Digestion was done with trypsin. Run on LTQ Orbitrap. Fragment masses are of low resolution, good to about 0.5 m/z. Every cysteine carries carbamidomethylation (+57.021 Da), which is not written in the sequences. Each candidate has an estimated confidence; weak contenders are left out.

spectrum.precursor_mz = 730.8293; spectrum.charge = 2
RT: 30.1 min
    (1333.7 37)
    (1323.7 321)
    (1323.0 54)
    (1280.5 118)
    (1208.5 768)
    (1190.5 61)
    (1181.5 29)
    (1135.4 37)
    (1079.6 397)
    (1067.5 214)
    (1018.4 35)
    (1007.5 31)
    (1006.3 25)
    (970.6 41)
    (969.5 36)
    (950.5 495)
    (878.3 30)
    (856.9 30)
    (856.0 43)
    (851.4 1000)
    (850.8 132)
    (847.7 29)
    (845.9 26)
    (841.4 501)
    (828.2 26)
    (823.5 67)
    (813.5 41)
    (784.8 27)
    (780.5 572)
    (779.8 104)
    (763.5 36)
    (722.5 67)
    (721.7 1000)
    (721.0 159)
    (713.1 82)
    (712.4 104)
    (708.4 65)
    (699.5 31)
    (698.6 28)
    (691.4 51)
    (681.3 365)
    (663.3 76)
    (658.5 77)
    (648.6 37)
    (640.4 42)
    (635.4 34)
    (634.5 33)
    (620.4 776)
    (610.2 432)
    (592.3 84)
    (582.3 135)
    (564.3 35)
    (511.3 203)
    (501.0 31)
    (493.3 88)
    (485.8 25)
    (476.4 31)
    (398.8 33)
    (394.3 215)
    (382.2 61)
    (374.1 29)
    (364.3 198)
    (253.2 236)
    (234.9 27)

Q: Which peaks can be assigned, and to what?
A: {"394.3": "y4", "620.4": "y6 +PE", "780.5": "y7 +C", "851.4": "y8 +A", "950.5": "y9 +V", "1079.6": "y10 +E", "1208.5": "y11 +E", "1323.7": "y12 +D", "253.2": "b2 +HD", "382.2": "b3 +E", "511.3": "b4 +E", "610.2": "b5 +V", "681.3": "b6 +A", "841.4": "b7 +C", "1067.5": "b9 +PE", "1181.5": "b11 +GG", "1280.5": "b12 +V", "763.5": "y7-NH3", "364.3": "b3-H2O", "493.3": "b4-H2O", "592.3": "b5-H2O", "663.3": "b6-H2O", "823.5": "b7-H2O", "582.3": "a5", "721.7": "prec-H2O 2+"}

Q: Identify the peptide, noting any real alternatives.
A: HDEEVACPEGGVR(+6), probability 99%

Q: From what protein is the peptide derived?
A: Lysyl oxidase homolog 2 (Loxl2, P58022), residues 526 to 538.